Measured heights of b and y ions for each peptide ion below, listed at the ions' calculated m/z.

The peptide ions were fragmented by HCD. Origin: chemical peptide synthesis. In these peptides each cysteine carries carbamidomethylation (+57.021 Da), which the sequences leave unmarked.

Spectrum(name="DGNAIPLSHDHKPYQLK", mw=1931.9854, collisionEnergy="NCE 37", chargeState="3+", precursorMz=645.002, mz_array=[147.113, 173.056, 260.197, 287.099, 358.136, 388.255, 457.266, 471.220, 514.780, 551.319, 583.309, 626.825, 648.372, 683.367, 731.894, 776.466, 788.436, 823.954, 913.525, 1028.552, 1165.611, 1252.643, 1365.727, 1462.780], intensity_array=[117, 177, 156, 999, 725, 71, 38, 24, 11, 33, 88, 259, 603, 112, 748, 119, 84, 11, 198, 91, 40, 67, 19, 21], annotation=["y1+", "b2+", "y2+", "b3+", "b4+", "y3+", "y7++", "b5+", "y8++", "y4+", "y9++", "y10++", "y5+", "y11++", "y12++", "y6+", "y13++", "y14++", "y7+", "y8+", "y9+", "y10+", "y11+", "y12+"])

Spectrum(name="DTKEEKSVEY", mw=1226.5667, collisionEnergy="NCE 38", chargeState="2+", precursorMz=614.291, mz_array=[182.081, 217.082, 311.124, 345.177, 409.698, 474.219, 506.253, 603.262, 625.319, 731.357, 754.362, 818.389, 883.404], intensity_array=[999, 199, 77, 160, 117, 556, 188, 438, 198, 132, 173, 140, 245], annotation=["y1+", "b2+", "y2+", "b3+", "b7++", "b4+", "y8++", "b5+", "y5+", "b6+", "y6+", "b7+", "y7+"])

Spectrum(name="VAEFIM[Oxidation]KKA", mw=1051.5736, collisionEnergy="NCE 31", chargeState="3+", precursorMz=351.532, mz_array=[171.113, 218.150, 300.155, 303.686, 346.245, 377.220, 441.741, 477.260, 493.280, 606.364, 753.433, 882.475], intensity_array=[124, 999, 60, 123, 424, 224, 55, 96, 491, 347, 244, 62], annotation=["b2+", "y2+", "b3+", "y5++", "y3+", "y6++", "y7++", "y8++", "y4+", "y5+", "y6+", "y7+"])

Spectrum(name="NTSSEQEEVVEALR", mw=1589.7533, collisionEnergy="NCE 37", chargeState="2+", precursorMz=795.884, mz_array=[175.119, 216.098, 288.203, 303.130, 359.240, 488.283, 587.351, 686.420, 815.462, 944.505, 1072.563, 1201.606, 1288.638, 1375.670], intensity_array=[640, 999, 148, 56, 527, 481, 622, 648, 744, 888, 700, 372, 595, 617], annotation=["y1+", "b2+", "y2+", "b3+", "y3+", "y4+", "y5+", "y6+", "y7+", "y8+", "y9+", "y10+", "y11+", "y12+"])

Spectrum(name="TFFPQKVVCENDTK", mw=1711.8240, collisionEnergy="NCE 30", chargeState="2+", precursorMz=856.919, mz_array=[147.113, 248.160, 249.123, 396.192, 477.230, 606.273, 659.327, 732.861, 766.304, 865.372, 947.535, 964.440, 1092.535, 1220.594, 1317.647, 1464.715, 1465.678], intensity_array=[124, 384, 777, 129, 48, 52, 999, 490, 199, 263, 33, 284, 235, 42, 458, 51, 99], annotation=["y1+", "y2+", "b2+", "b3+", "y4+", "y5+", "y11++", "y12++", "y6+", "y7+", "b8+", "y8+", "y9+", "y10+", "y11+", "y12+", "b12+"])

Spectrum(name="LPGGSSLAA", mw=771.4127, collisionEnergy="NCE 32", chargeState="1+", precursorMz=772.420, mz_array=[161.092, 211.144, 268.166, 274.176, 325.187, 412.219, 499.251, 562.283, 612.335, 659.336, 683.372], intensity_array=[56, 205, 93, 22, 175, 247, 663, 25, 358, 999, 290], annotation=["y2+", "b2+", "b3+", "y3+", "b4+", "b5+", "b6+", "y7+", "b7+", "y8+", "b8+"])